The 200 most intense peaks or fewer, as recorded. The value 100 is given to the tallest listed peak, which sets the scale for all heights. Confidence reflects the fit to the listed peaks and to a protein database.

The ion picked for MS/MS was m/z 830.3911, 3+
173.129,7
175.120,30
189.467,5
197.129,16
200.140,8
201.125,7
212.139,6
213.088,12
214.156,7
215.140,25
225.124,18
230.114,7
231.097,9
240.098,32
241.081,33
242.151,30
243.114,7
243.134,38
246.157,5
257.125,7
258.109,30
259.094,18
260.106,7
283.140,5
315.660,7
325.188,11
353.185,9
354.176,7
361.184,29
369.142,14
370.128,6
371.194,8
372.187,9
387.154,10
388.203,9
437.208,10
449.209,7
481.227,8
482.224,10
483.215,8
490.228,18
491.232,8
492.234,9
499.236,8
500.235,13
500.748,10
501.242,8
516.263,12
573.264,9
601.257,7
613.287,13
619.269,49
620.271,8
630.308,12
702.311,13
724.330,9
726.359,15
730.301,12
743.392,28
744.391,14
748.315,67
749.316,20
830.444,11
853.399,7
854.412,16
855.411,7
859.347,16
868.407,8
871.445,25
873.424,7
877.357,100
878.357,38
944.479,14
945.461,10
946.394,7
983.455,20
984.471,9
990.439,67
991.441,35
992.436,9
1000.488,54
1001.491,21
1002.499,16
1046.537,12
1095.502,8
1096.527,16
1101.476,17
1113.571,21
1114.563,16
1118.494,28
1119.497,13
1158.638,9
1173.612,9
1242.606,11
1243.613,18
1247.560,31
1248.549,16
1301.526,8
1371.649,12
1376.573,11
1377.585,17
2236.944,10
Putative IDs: {"KMQQNIQELEEQLEEEES[Formyl]AR": "90%"}
Elemental formula: C101H165N29O42S; Share of listed intensity explained: 78%; From protein: Myosin-9 (MYH9, P35579); Species: Homo sapiens; Precursor neutral mass: 2488.151 Da
Matched peaks: 175.120: y_1; 214.156: internal-IQ-CO; 215.140: internal-EL-CO; 225.124: internal-EL-H2O; 230.114: internal-QE-CO; 231.097: internal-EE-CO; 240.098: internal-QE-H2O; 241.081: internal-EE-H2O; 242.151: internal-IQ; 243.114: b_2-NH3; 243.134: internal-EL; 246.157: y_2; 257.125: internal-QQ; 258.109: internal-QE; 259.094: internal-EE; 260.106: internal-MQ; 315.660: b_5²⁺; 353.185: internal-IQE-H2O; 361.184: y_3; 369.142: internal-EEQ-H2O; 371.194: internal-IQE; 387.154: internal-EEQ; 388.203: b_3; 490.228: y_4; 491.232: y_4+i; 492.234: b_8-NH3²⁺; 499.236: b_4-NH3; 500.235: internal-QELE; 500.748: b_8²⁺; 501.242: internal-QELE+i; 516.263: b_4; 601.257: y_5-H2O; 613.287: b_5-NH3; 619.269: y_5; 620.271: y_5+i; 630.308: b_5; 726.359: b_6-NH3; 730.301: y_6-H2O; 743.392: b_6; 744.391: b_6+i; 748.315: y_6; 749.316: y_6+i; 854.412: b_7-NH3; 855.411: b_7-NH3+i; 859.347: y_7-H2O; 871.445: b_7; 877.357: y_7; 878.357: y_7+i; 983.455: b_8-NH3; 990.439: y_8; 991.441: y_8+i; 992.436: y_8+2i; 1000.488: b_8; 1001.491: b_8+i; 1002.499: b_8+2i; 1101.476: y_9-NH3; 1113.571: b_9; 1118.494: y_9; 1119.497: y_9+i; 1242.606: b_10; 1247.560: y_10; 1371.649: b_11; 1376.573: y_11; 1377.585: y_11+i

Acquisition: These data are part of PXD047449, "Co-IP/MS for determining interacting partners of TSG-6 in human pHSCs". Sample origin: Homo sapiens. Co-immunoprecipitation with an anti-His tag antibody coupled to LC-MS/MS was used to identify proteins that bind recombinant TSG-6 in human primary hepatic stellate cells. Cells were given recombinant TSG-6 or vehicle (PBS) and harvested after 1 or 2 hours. The sample: material: primary hepatic stellate cells; treatment: vehicle (PBS); time: 2 h; extract: anti-His tag co-immunoprecipitation. Protease used: trypsin. Instrument used: Orbitrap Fusion. Fragmentation used: HCD.